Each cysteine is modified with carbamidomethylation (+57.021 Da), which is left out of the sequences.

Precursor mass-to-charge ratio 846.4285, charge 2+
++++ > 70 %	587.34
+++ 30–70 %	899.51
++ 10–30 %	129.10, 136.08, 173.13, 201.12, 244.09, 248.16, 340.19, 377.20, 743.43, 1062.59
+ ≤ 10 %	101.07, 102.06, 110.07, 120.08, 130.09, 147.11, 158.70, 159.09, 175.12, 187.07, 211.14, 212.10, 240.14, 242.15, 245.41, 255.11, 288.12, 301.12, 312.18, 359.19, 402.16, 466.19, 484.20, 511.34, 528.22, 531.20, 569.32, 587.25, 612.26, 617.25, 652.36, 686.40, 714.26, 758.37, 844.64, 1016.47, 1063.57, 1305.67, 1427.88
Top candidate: VTGENEYGVGVPLETK
Confidence: secure
Next best: nothing close
PTMs: none
Elemental formula: C74H118N18O27
Error: +0.6 ppm
Intensity explained: 77%
Backbone bonds with an ion: 10 of 15
Observed mass: 1690.842 Da
Residues whose order the peaks leave open: V1-T2, G3-E4, N5-E6, G8-V9, P12-L13
Ions assigned:
147.11,y1
248.16,y2
377.20,y3
587.34,y5
686.40,y6
743.43,y7
899.51,y9
1062.59,y10
1305.67,y12
201.12,b2
129.10,y1-H2O
130.09,y1-NH3
359.19,y3-H2O
569.32,y5-H2O
240.14,b3-H2O
484.20,b5-NH3
612.26,b6-H2O
173.13,a2
187.07,int GE
211.14,int PL
244.09,int EN
288.12,int TGE
340.19,int PLE
402.16,int TGEN
102.06,Imm-E
136.08,Imm-Y

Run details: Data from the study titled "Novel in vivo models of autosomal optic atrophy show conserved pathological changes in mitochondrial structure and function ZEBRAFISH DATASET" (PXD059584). The sample is from Danio rerio. The sample: material: larval heads. Protease: trypsin. Spectra from Q Exactive. Fragments with a clear isotope pattern were recalculated as singly charged ions.